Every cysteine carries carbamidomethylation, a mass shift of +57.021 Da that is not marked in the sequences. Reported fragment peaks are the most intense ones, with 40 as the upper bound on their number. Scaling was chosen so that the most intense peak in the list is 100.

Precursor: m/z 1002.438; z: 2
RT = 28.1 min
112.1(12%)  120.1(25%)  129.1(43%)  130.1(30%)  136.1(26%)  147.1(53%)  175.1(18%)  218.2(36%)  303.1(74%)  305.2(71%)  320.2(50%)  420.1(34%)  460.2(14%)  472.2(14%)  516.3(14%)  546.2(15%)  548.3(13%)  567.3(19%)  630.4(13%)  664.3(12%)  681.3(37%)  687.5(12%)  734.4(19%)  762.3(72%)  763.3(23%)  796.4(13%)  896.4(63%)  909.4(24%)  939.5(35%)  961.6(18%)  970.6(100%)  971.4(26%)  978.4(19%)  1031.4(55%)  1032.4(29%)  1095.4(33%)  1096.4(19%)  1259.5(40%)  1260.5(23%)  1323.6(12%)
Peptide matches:
- YRPETDM[Oxidation]ADLDNFDSAK	99%
Modifications: oxidation on M7; Molecular formula: C84H126N22O33S; Cleavages seen: 10 of 16; Source protein: Lysine--tRNA ligase (lysS, Q8XD57); Observed mass: 2002.861 Da; Order taken from the database: Y1-R2, P3-E4, T5-D6, M7-L10
Marked peaks:
- y1, 147.1
- y2, 218.2
- y3, 305.2
- y4, 420.1
- y5, 567.3
- y6, 681.3
- y7, 796.4
- b2, 320.2
- b4, 546.2
- b6, 762.3
- b11, 1323.6
- y1-H2O, 129.1
- y6-NH3, 664.3
- b2-NH3, 303.1
- a6, 734.4
- y10 2+ or b9 2+, 548.3
- y8 or b7, 909.4
- y10 or b9, 1095.4
- F immonium, 120.1
- b6 M+1, 763.3

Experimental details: Sample species: Escherichia coli. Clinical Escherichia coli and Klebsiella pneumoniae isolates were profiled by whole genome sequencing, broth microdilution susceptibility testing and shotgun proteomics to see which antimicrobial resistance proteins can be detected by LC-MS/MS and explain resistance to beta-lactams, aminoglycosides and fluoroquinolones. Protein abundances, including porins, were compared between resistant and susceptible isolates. The proteins underwent trypsin digestion. Spectra were recorded on Orbitrap Fusion Lumos using HCD fragmentation. Fragments were measured at unit resolution, so match them within 0.5 m/z.